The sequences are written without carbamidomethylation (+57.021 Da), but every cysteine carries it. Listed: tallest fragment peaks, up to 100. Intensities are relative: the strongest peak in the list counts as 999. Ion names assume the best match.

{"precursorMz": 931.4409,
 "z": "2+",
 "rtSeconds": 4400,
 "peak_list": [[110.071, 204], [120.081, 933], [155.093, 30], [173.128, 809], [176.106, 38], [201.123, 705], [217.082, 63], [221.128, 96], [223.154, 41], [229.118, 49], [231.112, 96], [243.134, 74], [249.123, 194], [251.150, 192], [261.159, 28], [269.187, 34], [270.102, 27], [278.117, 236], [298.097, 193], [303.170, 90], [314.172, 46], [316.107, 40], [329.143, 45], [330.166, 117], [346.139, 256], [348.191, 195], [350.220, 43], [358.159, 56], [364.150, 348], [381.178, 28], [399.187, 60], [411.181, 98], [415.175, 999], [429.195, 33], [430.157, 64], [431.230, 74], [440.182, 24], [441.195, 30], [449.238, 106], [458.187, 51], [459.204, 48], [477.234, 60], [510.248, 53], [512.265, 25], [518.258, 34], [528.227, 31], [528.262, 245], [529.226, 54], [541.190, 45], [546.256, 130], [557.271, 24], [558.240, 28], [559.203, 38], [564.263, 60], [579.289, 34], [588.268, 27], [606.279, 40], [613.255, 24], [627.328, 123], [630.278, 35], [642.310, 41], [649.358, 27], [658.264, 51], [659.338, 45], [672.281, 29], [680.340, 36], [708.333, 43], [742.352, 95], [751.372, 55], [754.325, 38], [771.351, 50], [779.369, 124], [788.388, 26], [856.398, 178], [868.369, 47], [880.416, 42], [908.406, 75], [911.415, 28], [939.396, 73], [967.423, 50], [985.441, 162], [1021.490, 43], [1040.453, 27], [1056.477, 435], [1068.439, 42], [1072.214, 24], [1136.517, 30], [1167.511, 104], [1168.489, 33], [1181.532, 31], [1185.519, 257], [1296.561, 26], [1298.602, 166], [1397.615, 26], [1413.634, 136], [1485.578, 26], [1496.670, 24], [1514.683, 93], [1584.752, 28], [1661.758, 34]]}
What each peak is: imm. H at 110.071; imm. F at 120.081; a2+ at 173.128; b2+ at 201.123; int TD at 217.082; int FT-CO at 221.128; int LH-CO at 223.154; int DL at 229.118; int FT-H2O at 231.112; int LE at 243.134; int FT at 249.123; int LH at 251.150; int LF at 261.159; int HC-CO at 270.102; y2+ at 278.117; int HC at 298.097; int LEA at 314.172; int NDV at 329.143; int TDL at 330.166; int FTD-H2O at 346.139; b3+ at 348.191; int VLH at 350.220; int DLE at 358.159; int FTD at 364.150; int LHC at 411.181; y3+ at 415.175; int DLEA at 429.195; int AEND at 430.157; b4-H2O+ at 431.230; b4+ at 449.238; int ENDV at 458.187; int LFTD at 477.234; y4-H2O+ at 510.248; y4+ at 528.262; b5-H2O+ at 546.256; b5+ at 564.263; y5+ at 627.328; b6-H2O+ at 659.338; y6+ at 742.352; b7-H2O+ at 788.388; y7+ at 856.398; y8-H2O+ at 967.423; y8+ at 985.441; y9+ at 1056.477; y10-H2O+ at 1167.511; y10-NH3+ at 1168.489; y10+ at 1185.519; y11+ at 1298.602; y12+ at 1413.634; y13-H2O+ at 1496.670; y13+ at 1514.683; b14+ at 1584.752; y14+ at 1661.758
Interpretation: SLFTDLEAENDVLHCV
Posterior probability: 99%
Mods: only the fixed ones | Chemical formula: C80H124N20O29S | Monoisotopic mass: 1860.8564 Da | Matched intensity: 83% | Cleavages seen: 13 of 15 | Source protein: Alpha-2-macroglobulin (A2M, P01023) | Residues: 72-87 | Stretches of unproven order: S1-L2, C15-V16

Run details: The sample material stems from Homo sapiens. Experimental condition: clinical group: histologically normal; time: adult; material: lung; extract: basic reversed-phase peptide fractionation; method: basic reversed-phase fractionation, LTQ Orbitrap Velos; fraction: 04. How were the ions fragmented? By HCD.